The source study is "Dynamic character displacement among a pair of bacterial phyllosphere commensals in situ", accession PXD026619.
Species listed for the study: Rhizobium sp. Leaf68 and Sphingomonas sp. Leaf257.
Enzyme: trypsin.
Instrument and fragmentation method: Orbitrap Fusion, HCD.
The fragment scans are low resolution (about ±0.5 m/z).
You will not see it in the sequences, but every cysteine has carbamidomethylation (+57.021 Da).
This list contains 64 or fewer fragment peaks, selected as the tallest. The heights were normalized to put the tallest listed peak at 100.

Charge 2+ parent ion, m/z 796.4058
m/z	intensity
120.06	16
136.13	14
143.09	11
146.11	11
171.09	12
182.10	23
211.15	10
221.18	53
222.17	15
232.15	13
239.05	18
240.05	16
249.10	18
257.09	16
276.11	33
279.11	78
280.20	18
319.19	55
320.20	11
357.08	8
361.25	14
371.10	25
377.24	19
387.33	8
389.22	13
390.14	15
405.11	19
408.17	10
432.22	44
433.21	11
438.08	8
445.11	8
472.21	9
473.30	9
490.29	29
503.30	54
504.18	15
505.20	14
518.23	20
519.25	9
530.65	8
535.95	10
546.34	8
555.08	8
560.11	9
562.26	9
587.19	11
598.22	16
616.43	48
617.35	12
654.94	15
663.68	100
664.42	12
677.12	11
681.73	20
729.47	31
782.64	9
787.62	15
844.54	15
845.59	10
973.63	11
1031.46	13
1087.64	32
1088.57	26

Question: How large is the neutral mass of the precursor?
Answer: The calculation (m/z − 1.00728) × 2 returns 1590.797 Da.

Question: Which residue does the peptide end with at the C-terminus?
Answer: The residue is arginine (R).

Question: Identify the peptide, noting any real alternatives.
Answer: TFQQGGEDILALSGR
Estimated confidence: very strong, 99%

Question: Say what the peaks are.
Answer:
imm F	120.06
a2	221.18
y2	232.15
b2	249.10
y3	319.19
b3	377.24
y4	432.22
y4 iso1	433.21
y5	503.30
y5 iso1	504.18
b5	562.26
y6	616.43
y6 iso1	617.35
y7	729.47
precursor-18(2+)	787.62
y8	844.54
y8 iso1	845.59
y9	973.63
y11	1087.64
y11 iso1	1088.57